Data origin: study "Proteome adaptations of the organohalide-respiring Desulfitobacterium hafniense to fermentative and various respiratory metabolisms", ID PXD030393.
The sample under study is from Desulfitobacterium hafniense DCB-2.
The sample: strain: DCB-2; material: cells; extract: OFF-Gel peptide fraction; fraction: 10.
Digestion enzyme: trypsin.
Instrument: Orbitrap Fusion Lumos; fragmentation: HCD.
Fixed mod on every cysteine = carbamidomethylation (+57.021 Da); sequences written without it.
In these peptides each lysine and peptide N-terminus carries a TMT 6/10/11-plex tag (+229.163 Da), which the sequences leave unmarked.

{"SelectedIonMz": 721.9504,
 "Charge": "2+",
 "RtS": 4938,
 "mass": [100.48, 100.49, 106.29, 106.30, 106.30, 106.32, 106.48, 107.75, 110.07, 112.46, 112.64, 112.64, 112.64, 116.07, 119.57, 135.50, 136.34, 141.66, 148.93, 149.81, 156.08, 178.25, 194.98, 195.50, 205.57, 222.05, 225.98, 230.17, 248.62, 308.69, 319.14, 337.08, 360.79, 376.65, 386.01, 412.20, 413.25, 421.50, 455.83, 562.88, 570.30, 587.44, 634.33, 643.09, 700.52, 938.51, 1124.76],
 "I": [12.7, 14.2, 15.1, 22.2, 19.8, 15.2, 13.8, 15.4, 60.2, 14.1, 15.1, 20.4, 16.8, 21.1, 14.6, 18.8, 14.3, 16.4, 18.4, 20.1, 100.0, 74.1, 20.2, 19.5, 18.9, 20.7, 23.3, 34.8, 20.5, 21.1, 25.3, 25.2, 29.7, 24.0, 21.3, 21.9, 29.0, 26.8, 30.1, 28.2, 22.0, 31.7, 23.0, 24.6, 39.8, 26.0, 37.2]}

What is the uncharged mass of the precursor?
1441.886 Da; that is (m/z − 1.00728) times 2.

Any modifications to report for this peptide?
No, nothing to report.

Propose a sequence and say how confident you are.
KLPLVDYH - 98%

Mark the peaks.
imm. H 110.07 | y1 156.08 | whole tag 230.17 | y2 319.14 | b4++ 455.83 | b6++ 562.88 | b1 587.44 | b2 700.52 | b6 1124.76